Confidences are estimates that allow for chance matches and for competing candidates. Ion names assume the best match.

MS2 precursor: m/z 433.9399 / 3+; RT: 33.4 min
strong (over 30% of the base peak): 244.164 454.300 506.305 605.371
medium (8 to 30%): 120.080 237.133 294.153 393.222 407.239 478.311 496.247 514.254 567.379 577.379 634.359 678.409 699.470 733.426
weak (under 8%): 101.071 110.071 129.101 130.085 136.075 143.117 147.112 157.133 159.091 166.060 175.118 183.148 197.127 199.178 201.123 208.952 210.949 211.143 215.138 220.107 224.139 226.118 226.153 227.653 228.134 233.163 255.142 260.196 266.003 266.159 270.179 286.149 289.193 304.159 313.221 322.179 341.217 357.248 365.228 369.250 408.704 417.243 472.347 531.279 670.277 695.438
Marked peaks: 147.112 y1; 244.164 y2; 357.248 y3; 454.300 y4; 227.653 y4(2+); 567.379 y5; 695.438 y6; 237.133 b2; 294.153 b3; 393.222 b4; 506.305 b5; 605.371 b6; 733.426 b7; 129.101 y1-H2O; 130.085 y1-NH3; 226.153 y2-H2O; 678.409 y6-NH3; 266.159 a3; 365.228 a4; 478.311 a5; 577.379 a6; 183.148 int(LP-CO); 211.143 int(LP); 228.134 int(VQ); 270.179 int(GVL); 341.217 int(LVQ); 407.239 int(HGVL); 101.071 imm(Q); 110.071 imm(H)
Hits:
1. VHGVLVQLPLPK: secure, 99%
Modifications: none; Molecular formula: C62H106N16O14; Error: -7.4 ppm; Bond coverage: 10 of 11; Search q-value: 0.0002; Source protein: Tetrahydrofolate dehydrogenase/cyclohydrolase (A6XGU7); Location: 115-126; Stretches of unproven order: V1-H2

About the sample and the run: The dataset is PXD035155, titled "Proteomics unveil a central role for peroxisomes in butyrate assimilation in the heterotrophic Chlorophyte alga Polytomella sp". This sample is of Polytomella sp. SAG 198.80 origin. Sample conditions: strain: SAG 198.80; material: cells; medium: HAP medium with acetate (1 gC/L); time: exponential growth phase. The digesting enzyme was trypsin. Mass spectrometer used: Q Exactive HF.